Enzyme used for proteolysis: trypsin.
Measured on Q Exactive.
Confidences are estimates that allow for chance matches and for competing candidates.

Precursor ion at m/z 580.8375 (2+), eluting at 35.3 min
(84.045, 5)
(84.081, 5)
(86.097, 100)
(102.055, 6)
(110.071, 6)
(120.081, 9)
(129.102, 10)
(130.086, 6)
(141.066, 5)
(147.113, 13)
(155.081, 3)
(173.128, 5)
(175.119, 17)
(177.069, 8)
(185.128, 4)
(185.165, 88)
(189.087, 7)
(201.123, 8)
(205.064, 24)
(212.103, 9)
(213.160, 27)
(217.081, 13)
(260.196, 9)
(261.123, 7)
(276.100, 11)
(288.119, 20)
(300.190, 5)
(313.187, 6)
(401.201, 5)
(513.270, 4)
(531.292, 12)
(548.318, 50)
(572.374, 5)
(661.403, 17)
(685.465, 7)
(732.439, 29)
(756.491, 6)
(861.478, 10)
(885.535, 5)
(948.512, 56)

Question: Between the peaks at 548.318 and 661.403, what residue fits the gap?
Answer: Gap 113.085: leucine or isoleucine (L/I), residue mass 113.084.

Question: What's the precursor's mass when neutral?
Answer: 1159.660 Da, i.e. (m/z − 1.00728) × 2.

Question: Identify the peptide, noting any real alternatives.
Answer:
#1 VLSEALPYIR	0.99

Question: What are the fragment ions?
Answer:
imm L/I: 86.097
a2+: 185.165
y8+: 948.512
y4+: 548.318
y6+: 732.439
b2+: 213.160
internal SEA: 288.119
y1+: 175.119
y5+: 661.403
internal SE: 217.081
y4-NH3+: 531.292
y7+: 861.478
internal LS: 201.123
internal PY: 261.123
internal SE-CO: 189.087
imm E: 102.055
internal LS-CO: 173.128
internal LSEA: 401.201
imm E-H2O: 84.045
b3+: 300.190
internal AL: 185.128

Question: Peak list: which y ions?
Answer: y1, y4, y5, y6, y7 and y8.